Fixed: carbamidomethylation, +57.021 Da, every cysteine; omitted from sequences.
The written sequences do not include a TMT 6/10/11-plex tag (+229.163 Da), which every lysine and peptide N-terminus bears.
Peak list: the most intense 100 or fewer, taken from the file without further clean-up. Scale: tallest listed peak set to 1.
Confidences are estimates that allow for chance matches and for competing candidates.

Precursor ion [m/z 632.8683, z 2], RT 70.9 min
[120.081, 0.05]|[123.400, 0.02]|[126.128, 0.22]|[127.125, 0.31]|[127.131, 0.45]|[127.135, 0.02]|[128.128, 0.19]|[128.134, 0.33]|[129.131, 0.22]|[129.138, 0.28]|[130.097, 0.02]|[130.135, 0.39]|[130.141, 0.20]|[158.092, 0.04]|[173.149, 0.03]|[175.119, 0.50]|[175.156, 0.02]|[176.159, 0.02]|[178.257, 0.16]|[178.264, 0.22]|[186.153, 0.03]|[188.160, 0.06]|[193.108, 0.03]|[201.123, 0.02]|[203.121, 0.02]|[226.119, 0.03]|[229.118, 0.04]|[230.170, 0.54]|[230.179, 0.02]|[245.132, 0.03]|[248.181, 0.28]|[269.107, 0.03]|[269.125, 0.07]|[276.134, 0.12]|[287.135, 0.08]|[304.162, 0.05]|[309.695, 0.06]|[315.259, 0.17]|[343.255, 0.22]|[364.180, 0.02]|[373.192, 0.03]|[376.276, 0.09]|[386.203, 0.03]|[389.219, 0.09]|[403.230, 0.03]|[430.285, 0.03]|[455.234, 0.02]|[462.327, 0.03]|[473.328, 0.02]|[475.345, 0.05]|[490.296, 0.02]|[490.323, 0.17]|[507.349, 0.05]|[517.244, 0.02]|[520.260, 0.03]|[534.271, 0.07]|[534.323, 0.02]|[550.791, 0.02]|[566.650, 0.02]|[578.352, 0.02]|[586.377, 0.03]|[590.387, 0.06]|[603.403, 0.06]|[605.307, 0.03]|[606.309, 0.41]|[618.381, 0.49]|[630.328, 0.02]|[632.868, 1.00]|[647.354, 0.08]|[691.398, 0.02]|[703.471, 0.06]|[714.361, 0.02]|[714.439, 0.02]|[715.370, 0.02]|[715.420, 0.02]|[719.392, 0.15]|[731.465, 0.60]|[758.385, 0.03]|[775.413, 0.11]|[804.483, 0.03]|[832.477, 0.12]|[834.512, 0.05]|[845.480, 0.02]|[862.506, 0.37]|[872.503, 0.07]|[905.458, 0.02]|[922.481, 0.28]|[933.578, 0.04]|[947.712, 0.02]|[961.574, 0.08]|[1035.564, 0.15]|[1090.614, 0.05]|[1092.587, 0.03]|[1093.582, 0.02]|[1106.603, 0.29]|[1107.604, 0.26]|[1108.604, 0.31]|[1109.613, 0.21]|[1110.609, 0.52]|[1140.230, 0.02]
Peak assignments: y1 +R at 175.119; y2 +E at 304.162; y3 +V at 403.230; y4 +M at 534.271; y5 +L at 647.354; y6 +Q at 775.413; y7 +F at 922.481; b1 +L at 343.255; b2 +F at 490.323; b3 +Q at 618.381; b4 +L at 731.465; b5 +M at 862.506; b6 +V at 961.574; b7 +E at 1090.614; y1-NH3 at 158.092; y2-NH3 at 287.135; y3-NH3 at 386.203; y4-NH3 at 517.244; y5-NH3 at 630.328; y6-NH3 at 758.385; y7-NH3 at 905.458; b4-NH3 at 714.439; b5-NH3 at 845.480; a1 at 315.259; a2 at 462.327; a3 at 590.387; a4 at 703.471; a5 at 834.512; a6 at 933.578; precursor++ at 632.868; int VE-CO at 201.123; int VE at 229.118; int LM at 245.132; int FQ at 276.134; int QLM at 373.192; int FQL at 389.219; int FQLM at 520.260; Imm-F at 120.081; whole tag at 230.170; reporter at 126.128; reporter at 127.125; reporter at 127.131; reporter at 127.135; reporter at 128.128; reporter at 128.134; reporter at 129.131; reporter at 129.138; reporter at 130.135; reporter at 130.141
Sequence: LFQLMVER [99%]
PTMs: only the fixed ones; Molecular formula: C55[13C]4H98N13[15N]O14S; Calculated monoisotopic mass: 1263.7212 Da; Cleavages seen: 7 of 7; Protein: Lectin, mannose-binding 2 (Lman2, G3H177); Residues: 273-280; Measured neutral mass: 1263.722 Da; Stretches of unproven order: none

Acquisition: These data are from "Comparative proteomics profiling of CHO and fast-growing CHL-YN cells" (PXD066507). The origin of the sample is Cricetulus griseus. Digestion was done with trypsin. Setup: Orbitrap Fusion Lumos, HCD.